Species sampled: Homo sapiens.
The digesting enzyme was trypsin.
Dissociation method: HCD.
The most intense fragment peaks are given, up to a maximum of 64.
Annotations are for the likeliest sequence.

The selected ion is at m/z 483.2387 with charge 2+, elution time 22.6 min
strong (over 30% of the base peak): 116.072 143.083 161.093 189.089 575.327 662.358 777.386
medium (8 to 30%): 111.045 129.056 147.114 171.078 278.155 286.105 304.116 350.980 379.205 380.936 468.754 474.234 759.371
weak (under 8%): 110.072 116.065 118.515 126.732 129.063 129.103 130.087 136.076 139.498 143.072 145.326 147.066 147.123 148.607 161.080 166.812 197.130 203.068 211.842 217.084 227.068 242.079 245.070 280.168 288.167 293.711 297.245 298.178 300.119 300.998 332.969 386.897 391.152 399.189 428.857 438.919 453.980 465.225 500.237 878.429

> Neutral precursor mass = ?
964.463 Da, from (m/z − 1.00728) × 2.

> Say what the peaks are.
147.114  y1 +K
278.155  y2 +M
379.205  y3 +T
575.327  y5 +PV
288.167  y5^2
662.358  y6 +S
777.386  y7 +D
878.429  y8 +T
189.089  b2 +ST
304.116  b3 +D
391.152  b4 +S
129.103  y1-18
130.087  y1-17
759.371  y7-18
171.078  b2-18
286.105  b3-18
161.093  a2
474.234  precursor-18^2
197.130  int(PV)
203.068  int(DS)
217.084  int(TD)
280.168  int(PVT-18)
298.178  int(PVT)
300.119  int(DSP)
399.189  int(DSPV)

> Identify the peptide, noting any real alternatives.
STDSPVTMK, probability 0.99